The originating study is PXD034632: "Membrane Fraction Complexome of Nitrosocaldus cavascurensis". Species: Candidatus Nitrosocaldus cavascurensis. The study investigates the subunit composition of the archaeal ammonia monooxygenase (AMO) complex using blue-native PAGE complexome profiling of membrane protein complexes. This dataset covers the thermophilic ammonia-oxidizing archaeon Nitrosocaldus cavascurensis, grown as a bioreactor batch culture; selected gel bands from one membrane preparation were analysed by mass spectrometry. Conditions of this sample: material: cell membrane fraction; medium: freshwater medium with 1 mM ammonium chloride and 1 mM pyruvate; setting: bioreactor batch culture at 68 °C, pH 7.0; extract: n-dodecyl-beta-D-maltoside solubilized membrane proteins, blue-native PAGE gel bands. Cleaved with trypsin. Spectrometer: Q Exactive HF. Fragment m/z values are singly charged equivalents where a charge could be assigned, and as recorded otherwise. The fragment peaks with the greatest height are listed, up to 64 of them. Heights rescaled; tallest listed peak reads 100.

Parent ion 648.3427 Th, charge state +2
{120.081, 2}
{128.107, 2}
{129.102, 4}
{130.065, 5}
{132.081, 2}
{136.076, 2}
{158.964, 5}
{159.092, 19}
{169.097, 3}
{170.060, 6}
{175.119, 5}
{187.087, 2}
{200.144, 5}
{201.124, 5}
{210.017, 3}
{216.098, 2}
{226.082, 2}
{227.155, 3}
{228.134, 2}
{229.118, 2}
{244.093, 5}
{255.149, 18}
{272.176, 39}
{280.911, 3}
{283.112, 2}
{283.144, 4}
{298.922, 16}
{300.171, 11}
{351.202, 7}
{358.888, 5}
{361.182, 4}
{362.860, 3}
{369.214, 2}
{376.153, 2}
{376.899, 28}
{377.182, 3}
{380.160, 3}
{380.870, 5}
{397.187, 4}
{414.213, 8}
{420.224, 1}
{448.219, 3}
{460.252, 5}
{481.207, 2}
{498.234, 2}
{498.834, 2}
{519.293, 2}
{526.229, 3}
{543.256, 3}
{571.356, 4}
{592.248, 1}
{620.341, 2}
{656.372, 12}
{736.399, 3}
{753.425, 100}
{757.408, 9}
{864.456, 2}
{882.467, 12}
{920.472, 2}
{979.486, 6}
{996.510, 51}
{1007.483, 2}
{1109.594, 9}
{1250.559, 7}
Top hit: WLNEPPVVGER
ID confidence: 99%
Formula: C59H90N16O17
Theoretical neutral mass: 1294.6670 Da
Mass error: +3.0 ppm
Bonds covered: 8 of 10
Source protein: Uncharacterized protein (NCAV_1579, A0A2K5AT13)
Observed mass: 1294.671 Da
Peptide ends: one end was not made by the enzyme
Order taken from the database: P6-V7, G9-E10
Peak identities: {"y1": 175.12, "y3": 361.18, "y4": 460.25, "y6": 656.37, "y7": 753.43, "y8": 882.47, "y9": 996.51, "y10": 1109.59, "b2": 300.17, "b3": 414.21, "b4": 543.26, "y7-NH3": 736.40, "y8-H2O": 864.46, "y9-NH3": 979.49, "b3-NH3": 397.19, "b4-NH3": 526.23, "a2": 272.18, "int. NE-CO": 216.10, "int. NE-H2O": 226.08, "int. LN": 228.13, "int. NE": 244.09, "immonium W": 159.09}